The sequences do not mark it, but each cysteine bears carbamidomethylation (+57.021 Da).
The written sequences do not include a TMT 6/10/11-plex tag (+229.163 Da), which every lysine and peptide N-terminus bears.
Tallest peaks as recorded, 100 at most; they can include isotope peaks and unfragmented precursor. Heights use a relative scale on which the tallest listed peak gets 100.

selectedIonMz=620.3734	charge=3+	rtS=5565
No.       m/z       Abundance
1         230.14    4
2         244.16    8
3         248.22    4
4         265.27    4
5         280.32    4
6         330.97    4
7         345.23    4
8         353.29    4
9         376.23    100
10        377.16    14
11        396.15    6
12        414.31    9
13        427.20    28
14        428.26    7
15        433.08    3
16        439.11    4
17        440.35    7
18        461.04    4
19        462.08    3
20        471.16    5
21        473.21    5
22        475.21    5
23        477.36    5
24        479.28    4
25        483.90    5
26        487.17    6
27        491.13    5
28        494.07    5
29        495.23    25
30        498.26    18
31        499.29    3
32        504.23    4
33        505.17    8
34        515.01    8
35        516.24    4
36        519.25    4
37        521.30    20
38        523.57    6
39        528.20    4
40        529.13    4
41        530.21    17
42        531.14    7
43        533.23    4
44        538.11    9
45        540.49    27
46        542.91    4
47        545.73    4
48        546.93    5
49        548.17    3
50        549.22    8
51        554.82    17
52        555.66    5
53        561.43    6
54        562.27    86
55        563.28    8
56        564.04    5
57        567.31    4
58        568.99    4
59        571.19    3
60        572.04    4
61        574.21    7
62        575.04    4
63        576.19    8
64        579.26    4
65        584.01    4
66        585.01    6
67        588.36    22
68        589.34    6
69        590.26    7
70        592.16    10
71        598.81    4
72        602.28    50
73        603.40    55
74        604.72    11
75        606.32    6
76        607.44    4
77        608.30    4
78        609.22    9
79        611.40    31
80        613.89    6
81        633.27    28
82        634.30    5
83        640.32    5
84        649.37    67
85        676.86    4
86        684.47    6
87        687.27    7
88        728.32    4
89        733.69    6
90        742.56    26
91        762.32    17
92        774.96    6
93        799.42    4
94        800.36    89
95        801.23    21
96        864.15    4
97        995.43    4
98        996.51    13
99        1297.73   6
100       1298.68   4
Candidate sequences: {"GISSLLPSLEAWK": "confident, 99%"}
Elemental formula: C81[13C]8H145N17[15N]2O23; Mass error: +0.7 ppm; Bonds covered: 7 of 12; Protein: D-3-phosphoglycerate dehydrogenase (PHGDH, O43175); Species: Homo sapiens; Precursor neutral mass: 1858.098 Da; Residues whose order the peaks leave open: G1-S3, P7-L9
Interpreted peaks: 376.23 is y1, 377.16 is y1 isotope, 487.17 is b3, 521.30 is y7-H2O 2+, 530.21 is y7 2+, 540.49 is b9-H2O 2+, 549.22 is b9 2+, 562.27 is y2, 563.28 is y2 isotope, 574.21 is b4, 604.72 is b10-H2O 2+, 633.27 is y3, 649.37 is b11 2+, 742.56 is b12 2+, 762.32 is y4, 800.36 is b6, 801.23 is b6 isotope, 1297.73 is b11, 1298.68 is b11 isotope

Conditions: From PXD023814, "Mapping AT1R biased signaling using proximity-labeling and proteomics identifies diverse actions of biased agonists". Sample source (organism): Homo sapiens. The study maps proteins near the angiotensin II type 1 receptor (AT1R) after stimulation with six ligands of different bias (full agonist, partial agonist, G protein-biased and beta-arrestin-biased agonists) at 90 s, 10 min and 60 min, using APEX peroxidase proximity labeling in receptor-overexpressing cells. Biotinylated proteins were enriched and quantified by multiplexed TMT proteomics, with four independent experiments per time point. Experimental condition: material: cells (streptavidin-enriched proximity-labeled proteins); genotype: doxycycline-inducible AT1R-APEX overexpression; extract: biotin-streptavidin enrichment; method: TMT multiplexed labeling, Orbitrap. Protease for the digest: trypsin. MS2 fragmentation method: CID. Fragment tolerance: 0.5 m/z.